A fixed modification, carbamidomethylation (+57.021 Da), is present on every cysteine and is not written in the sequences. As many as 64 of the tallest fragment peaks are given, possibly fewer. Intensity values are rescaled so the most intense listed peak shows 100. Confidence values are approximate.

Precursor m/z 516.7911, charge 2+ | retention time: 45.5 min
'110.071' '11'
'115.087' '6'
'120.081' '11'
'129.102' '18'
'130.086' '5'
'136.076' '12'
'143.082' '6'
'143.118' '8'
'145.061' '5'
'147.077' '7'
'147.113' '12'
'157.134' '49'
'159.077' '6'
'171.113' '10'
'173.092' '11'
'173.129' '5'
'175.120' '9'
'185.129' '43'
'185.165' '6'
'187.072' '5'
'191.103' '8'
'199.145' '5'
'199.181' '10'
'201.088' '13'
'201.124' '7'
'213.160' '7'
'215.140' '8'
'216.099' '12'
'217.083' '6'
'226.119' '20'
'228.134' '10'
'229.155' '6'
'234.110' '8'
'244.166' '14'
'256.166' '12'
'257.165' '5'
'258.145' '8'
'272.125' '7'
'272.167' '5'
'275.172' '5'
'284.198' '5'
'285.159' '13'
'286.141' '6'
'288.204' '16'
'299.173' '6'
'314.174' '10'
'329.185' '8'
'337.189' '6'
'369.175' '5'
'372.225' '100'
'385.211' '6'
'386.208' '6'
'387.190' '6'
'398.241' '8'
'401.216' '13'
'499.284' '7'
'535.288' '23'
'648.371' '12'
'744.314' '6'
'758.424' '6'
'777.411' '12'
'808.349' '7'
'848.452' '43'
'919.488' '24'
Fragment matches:
y1+ +K	147.113
y2+ +Q	275.172
y3+ +P	372.225
y4+ +Y	535.288
y5+ +L	648.371
y6+ +E	777.411
y7+ +A	848.452
y8+ +A	919.488
b2+ +LA	185.129
b3+ +A	256.166
b4+ +E	385.211
y1-H2O+	129.102
y1-NH3+	130.086
y2-NH3+	258.145
a2+	157.134
internal-AA-CO	115.087
internal-AA	143.082
internal-AE-CO	173.092
internal-AE	201.088
internal-PQ	226.119
internal-AAE	272.125
internal-AEL	314.174
Y immonium	136.076
ID: LAAELYPQK (prob. 99%)
PTMs: none
Chemical formula: C48H77N11O14
Error: +2.4 ppm
Explained intensity: 59%
Cleavages seen: 8 of 8
Species: Danio rerio
Observed mass: 1031.568 Da

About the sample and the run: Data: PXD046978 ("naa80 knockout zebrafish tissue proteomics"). The biological source of the sample is Danio rerio. Sample conditions: material: gut; genotype: wild type. The enzyme used for digestion was trypsin. Peptides were fragmented with HCD and the spectra were recorded on Orbitrap Exploris 480.